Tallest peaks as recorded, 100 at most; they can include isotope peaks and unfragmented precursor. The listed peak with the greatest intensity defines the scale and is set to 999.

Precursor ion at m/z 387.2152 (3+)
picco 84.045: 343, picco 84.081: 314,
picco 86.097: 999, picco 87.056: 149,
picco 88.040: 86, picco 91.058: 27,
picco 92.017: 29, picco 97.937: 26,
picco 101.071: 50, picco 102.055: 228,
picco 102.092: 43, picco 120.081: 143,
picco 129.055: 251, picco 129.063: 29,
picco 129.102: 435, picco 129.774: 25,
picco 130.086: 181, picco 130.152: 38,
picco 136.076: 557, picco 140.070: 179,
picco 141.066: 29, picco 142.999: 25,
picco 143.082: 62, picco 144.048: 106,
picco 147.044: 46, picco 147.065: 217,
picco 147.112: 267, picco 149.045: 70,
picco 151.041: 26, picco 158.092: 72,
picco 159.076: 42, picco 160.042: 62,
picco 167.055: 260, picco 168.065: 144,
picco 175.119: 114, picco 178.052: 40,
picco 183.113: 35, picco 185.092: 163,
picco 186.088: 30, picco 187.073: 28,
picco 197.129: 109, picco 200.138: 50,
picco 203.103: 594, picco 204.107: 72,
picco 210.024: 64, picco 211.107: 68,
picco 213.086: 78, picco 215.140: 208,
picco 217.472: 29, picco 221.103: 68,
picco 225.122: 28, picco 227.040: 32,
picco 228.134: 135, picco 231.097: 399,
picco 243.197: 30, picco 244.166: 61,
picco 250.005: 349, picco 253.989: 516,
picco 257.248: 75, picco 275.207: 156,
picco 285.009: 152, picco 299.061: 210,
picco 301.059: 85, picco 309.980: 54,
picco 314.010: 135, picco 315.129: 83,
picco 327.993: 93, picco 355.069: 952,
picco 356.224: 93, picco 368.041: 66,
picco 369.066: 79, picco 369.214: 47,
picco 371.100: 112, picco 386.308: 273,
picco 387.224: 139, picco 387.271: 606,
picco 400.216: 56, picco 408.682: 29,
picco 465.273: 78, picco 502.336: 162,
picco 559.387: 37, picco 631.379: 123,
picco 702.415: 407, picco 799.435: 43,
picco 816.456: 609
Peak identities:
- imm(E-H2O), 84.05
- imm(K-NH3), 84.08
- imm(L/I), 86.10
- imm(N), 87.06
- imm(E), 102.06
- y1-H2O+, 129.10
- y1-NH3+, 130.09
- y1+, 147.11
- a2+, 203.10
- a2+ 13C, 204.11
- b2-H2O+, 213.09
- b2+, 231.10
- y2+, 275.21
- int. NAE, 315.13
- y7-NH3++, 400.22
- y8++, 465.27
- y4+, 502.34
- y5+, 631.38
- y6+, 702.42
- y7-NH3+, 799.44
- y7+, 816.46
Assignment: TEINAENLKK
Match confidence: 99%
Elemental formula: C49H86N14O18
Mass error: -0.6 ppm
Bonds covered: 7 of 9
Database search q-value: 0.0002
Species: Flavobacterium johnsoniae

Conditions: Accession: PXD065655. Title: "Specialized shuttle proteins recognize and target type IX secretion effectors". The specimen is from Flavobacterium johnsoniae. Protease used: trypsin. Which instrument? Q Exactive Plus. Peaks come from MaxQuant's processed lists, in which most multiply charged fragments are given as 1+.